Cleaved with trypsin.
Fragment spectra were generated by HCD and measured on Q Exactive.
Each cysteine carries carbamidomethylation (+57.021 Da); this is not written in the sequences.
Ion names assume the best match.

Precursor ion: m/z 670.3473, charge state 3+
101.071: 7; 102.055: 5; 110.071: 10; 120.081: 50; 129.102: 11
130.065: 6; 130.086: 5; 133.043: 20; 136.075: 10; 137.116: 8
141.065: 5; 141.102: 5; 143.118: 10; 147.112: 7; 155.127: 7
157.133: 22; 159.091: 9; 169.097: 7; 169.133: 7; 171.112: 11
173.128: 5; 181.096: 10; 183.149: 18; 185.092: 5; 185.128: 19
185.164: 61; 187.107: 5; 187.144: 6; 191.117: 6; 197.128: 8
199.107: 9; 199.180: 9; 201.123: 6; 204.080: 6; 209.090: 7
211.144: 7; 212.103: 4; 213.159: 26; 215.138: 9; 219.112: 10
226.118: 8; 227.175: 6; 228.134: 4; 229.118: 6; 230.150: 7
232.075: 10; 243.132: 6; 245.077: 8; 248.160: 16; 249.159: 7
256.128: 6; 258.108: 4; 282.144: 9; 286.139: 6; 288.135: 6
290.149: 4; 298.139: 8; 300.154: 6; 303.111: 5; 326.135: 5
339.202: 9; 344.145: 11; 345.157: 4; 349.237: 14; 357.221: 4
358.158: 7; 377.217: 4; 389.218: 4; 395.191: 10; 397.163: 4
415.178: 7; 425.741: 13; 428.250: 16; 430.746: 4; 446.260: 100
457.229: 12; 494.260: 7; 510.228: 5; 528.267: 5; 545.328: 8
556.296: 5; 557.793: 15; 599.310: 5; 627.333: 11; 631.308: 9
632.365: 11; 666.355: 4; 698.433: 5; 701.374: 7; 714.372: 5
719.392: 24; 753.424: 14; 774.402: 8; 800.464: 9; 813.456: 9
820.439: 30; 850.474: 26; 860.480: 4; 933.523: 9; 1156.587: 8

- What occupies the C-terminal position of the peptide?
  Lysine (K)

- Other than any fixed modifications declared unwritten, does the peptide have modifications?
  No, none to report.

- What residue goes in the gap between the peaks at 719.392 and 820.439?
  The observed gap, 101.047, agrees with the residue mass of threonine (T), 101.048.

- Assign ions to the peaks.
  147.112  y1 +K
248.160  y2 +T
446.260  y4 +PT
545.328  y5 +V
632.365  y6 +S
719.392  y7 +S
820.439  y8 +T
933.523  y9 +L
213.159  b2 +VI
457.229  b4 +ED
556.296  b5 +V
627.333  b6 +A
774.402  b7 +F
129.102  y1-H2O
130.086  y1-NH3
230.150  y2-H2O
428.250  y4-H2O
701.374  y7-H2O
185.164  a2
282.144  int(PTT-H2O)
286.139  int(DVA)
290.149  int(AFA)
300.154  int(PTT)
303.111  int(ACA)
326.135  int(EDV-H2O)
344.145  int(EDV)
345.157  int(CAL)
358.158  int(IED)
389.218  int(VAFA)
415.178  int(EDVA)
102.055  immonium E
120.081  immonium F
133.043  immonium C(cam)

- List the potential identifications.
  VIEDVAFACALTSSVPTTK 99%

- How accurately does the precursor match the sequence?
  The error is +0.7 ppm relative to the theoretical m/z of 670.3468.

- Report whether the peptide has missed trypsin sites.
  Missed sites: 0.

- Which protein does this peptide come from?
  Helicase-like transcription factor (HLTF, Q14527), residues 434 to 452.

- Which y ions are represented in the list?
  y1, y2, y4, y5, y6, y7, y8 and y9.